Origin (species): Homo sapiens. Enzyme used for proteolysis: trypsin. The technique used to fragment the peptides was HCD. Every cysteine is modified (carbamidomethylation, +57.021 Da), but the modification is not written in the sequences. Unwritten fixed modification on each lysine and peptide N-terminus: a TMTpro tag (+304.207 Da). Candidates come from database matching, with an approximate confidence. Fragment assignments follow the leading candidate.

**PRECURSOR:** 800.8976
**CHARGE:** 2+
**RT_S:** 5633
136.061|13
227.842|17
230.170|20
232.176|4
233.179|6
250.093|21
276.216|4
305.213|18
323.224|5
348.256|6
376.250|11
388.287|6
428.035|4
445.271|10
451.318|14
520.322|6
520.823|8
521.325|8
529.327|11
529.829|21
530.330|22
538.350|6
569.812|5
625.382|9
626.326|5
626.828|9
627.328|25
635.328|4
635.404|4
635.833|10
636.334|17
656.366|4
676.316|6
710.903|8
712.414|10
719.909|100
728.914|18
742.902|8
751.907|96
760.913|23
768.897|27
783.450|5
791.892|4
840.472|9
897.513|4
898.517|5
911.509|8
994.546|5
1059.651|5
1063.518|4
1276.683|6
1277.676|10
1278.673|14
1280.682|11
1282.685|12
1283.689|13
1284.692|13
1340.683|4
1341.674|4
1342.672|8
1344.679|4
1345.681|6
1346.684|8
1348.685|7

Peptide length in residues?
Peptide length = 10 residues.

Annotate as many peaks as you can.
305.213 intact tag | 348.256 a1 | 376.250 b1 | 445.271 b2-H3PO4 | 451.318 y1 | 521.325 y2-NH3 | 538.350 y2 | 625.382 y3 | 712.414 y4 | 751.907 p-H3PO4^2 | 768.897 p-CH4SO^2 | 783.450 y5 | 791.892 p-H2O^2 | 840.472 y6 | 911.509 y7 | 994.546 y8-CH4SO

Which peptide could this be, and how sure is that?
- AS(+79.97)M(+15.99)AGASSSK [secure, 99%]

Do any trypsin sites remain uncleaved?
No site was missed.